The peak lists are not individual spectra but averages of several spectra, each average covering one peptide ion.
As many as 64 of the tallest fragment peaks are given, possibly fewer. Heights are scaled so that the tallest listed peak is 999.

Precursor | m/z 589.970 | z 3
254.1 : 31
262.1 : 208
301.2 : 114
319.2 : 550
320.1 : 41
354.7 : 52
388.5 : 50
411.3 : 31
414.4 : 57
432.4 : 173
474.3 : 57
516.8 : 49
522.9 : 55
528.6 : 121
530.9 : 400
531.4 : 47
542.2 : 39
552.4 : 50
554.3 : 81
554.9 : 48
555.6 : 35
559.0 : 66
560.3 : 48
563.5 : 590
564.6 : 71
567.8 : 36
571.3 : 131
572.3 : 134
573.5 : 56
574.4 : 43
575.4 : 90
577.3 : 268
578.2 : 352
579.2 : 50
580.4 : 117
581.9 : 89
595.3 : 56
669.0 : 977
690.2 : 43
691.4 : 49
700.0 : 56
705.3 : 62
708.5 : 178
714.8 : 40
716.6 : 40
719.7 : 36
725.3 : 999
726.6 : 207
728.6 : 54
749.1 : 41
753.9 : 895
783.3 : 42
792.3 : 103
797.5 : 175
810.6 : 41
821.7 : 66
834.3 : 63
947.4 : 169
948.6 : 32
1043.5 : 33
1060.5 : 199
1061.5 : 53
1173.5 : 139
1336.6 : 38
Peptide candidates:
1. M(ox)QGIESGDILLYLGSR (near certain)
Mods: oxidation on M1 | Elemental formula: C76H126N20O26S | Calculated mass: 1766.8873 Da | Share of listed intensity explained: 69% | Source protein: Probable sulfite reductase [NADPH] flavoprotein component (SPCC584.01c, Q09878) | Order not shown by the fragments: M1-E5, G7-D8
Explained peaks:
254.1 : 31 [unknown]
262.1 : 208 [y2]
301.2 : 114 [y3-H2O]
319.2 : 550 [y3]
320.1 : 41 [unknown]
354.7 : 52 [y6++]
388.5 : 50 [unknown]
411.3 : 31 [y7++]
414.4 : 57 [unknown]
432.4 : 173 [y4]
474.3 : 57 [b9++]
516.8 : 49 [unknown]
522.9 : 55 [unknown]
528.6 : 121 [unknown]
530.9 : 400 [b10++]
531.4 : 47 [unknown]
542.2 : 39 [unknown]
552.4 : 50 [unknown]
554.3 : 81 [y10++]
554.9 : 48 [unknown]
555.6 : 35 [unknown]
559.0 : 66 [unknown]
560.3 : 48 [unknown]
563.5 : 590 [unknown]
564.6 : 71 [unknown]
567.8 : 36 [unknown]
571.3 : 131 [unknown]
572.3 : 134 [unknown]
573.5 : 56 [unknown]
574.4 : 43 [unknown]
575.4 : 90 [b5]
577.3 : 268 [y5-H2O]
578.2 : 352 [b11-H2O++ or y5-NH3]
579.2 : 50 [unknown]
580.4 : 117 [unknown]
581.9 : 89 [unknown]
595.3 : 56 [y5]
669.0 : 977 [b12++]
690.2 : 43 [unknown]
691.4 : 49 [unknown]
700.0 : 56 [unknown]
705.3 : 62 [unknown]
708.5 : 178 [y6]
714.8 : 40 [unknown]
716.6 : 40 [unknown]
719.7 : 36 [unknown]
725.3 : 999 [b13++]
726.6 : 207 [unknown]
728.6 : 54 [unknown]
749.1 : 41 [unknown]
753.9 : 895 [b14++]
783.3 : 42 [unknown]
792.3 : 103 [unknown]
797.5 : 175 [b15++]
810.6 : 41 [unknown]
821.7 : 66 [y7]
834.3 : 63 [b8]
947.4 : 169 [b9]
948.6 : 32 [b9 isotope]
1043.5 : 33 [b10-NH3]
1060.5 : 199 [b10]
1061.5 : 53 [b10 isotope]
1173.5 : 139 [b11]
1336.6 : 38 [b12]

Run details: This one is from Schizosaccharomyces pombe. Fragmentation was carried out by CID. Low-resolution MS/MS; allow 0.5 m/z on fragment masses.